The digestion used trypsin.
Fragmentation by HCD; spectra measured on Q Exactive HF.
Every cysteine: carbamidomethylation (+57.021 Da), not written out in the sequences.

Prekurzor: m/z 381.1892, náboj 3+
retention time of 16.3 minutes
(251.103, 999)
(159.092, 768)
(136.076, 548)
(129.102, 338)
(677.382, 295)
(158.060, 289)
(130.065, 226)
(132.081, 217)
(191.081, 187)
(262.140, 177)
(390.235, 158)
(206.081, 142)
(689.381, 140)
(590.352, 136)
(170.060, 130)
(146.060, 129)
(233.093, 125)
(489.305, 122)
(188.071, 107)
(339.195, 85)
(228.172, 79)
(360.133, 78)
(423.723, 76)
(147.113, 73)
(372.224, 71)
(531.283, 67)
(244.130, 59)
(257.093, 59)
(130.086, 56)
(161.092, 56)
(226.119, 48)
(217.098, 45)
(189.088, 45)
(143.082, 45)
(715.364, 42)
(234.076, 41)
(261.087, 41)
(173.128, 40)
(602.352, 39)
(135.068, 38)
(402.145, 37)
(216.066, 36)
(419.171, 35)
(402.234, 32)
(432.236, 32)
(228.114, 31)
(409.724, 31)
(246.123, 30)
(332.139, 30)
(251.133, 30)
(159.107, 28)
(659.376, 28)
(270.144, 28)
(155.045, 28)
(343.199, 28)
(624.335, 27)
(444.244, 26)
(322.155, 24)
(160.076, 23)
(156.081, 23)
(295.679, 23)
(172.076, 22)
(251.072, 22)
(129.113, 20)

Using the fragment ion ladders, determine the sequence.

Precursor m/z 381.1892, charge 3+, neutral mass 1140.546 Da.

y ladder (C-terminus first), start = water + proton (19.018):
y1 147.113: +128.095 = K
y2 262.140: +115.027 = D
y3 390.235: +128.095 = K
y4 489.305: +99.070 = V
y5 590.352: +101.047 = T
y6 677.382: +87.030 = S
Subtract the last y ion from the whole peptide (MH+): 464.17 = a gap of unknown composition

Partial sequence: {464.17}STVKDK.

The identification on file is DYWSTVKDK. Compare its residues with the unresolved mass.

DYW weighs 464.170, for the gap of 464.17.
Its calculated mass is 1140.545 Da, and the precursor gives 1140.546.

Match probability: 99%
Matched peaks:
y1-H2O	129.10
y1-NH3	130.09
Imm-Y	136.08
y1	147.11
Imm-W	159.09
int. ST-CO	161.09
int. ST	189.09
int. VK	228.17
y2-H2O	244.13
a2	251.10
b2-H2O	261.09
y2	262.14
y5^2	295.68
y6^2	339.20
int. VKD	343.20
y3-H2O	372.22
y3	390.24
y7-NH3^2	423.72
y7^2	432.24
int. TVKD	444.24
y4	489.31
y5	590.35
y6-H2O	659.38
y6	677.38